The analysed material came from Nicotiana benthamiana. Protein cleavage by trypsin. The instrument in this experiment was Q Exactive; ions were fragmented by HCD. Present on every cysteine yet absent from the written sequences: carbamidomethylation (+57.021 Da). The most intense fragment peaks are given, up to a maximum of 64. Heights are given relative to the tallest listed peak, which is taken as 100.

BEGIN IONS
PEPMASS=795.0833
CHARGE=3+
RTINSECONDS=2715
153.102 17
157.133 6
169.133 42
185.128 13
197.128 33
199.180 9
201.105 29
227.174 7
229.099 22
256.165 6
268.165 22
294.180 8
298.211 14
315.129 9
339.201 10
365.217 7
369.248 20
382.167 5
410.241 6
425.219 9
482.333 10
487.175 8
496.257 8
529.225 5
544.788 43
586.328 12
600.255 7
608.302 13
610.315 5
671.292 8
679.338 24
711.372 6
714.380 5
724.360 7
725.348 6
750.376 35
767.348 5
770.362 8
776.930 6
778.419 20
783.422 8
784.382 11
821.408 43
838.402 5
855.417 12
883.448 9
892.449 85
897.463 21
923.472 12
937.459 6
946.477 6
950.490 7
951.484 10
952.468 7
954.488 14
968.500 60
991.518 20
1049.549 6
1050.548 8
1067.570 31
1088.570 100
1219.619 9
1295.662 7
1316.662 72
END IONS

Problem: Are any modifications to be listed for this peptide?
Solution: No.

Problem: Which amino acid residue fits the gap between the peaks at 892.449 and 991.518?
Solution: Between the peaks lies a gap of 99.069, matching valine (V), for which the residue mass is 99.068.

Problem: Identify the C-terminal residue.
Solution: Residue: lysine (K).

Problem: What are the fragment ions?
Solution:
294.180  y2
365.217  y3
608.302  y5
679.338  y6
750.376  y7
821.408  y8
892.449  y9
991.518  y10
496.257  y10^2+
1088.570  y11
544.788  y11^2+
1219.619  y12
610.315  y12^2+
1316.662  y13
185.128  b2
298.211  b3
369.248  b4
482.333  b5
783.422  b8
897.463  b9
968.500  b10
1067.570  b11
1295.662  b13
950.490  b10-H2O
951.484  b10-NH3
1050.548  b11-NH3
157.133  a2
169.133  internal-VP-CO
197.128  internal-VP
201.105  internal-PM-CO
229.099  internal-PM
256.165  internal-ALA
268.165  internal-AVP
315.129  internal-ENA
339.201  internal-PVAA
410.241  internal-PVAAA
425.219  internal-VPMP

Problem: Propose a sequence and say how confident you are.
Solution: LALALGDENAVPMPVAAAANEAFK
Reliability: confident

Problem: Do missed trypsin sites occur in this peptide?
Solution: No site was missed.

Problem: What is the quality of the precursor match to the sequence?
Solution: The calculated value is m/z 795.0824, and the resulting error is +1.1 ppm.

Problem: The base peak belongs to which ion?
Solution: m/z 1088.570 is due to y11, that is, the last 11 residues (PVAAAANEAFK), charge 1+.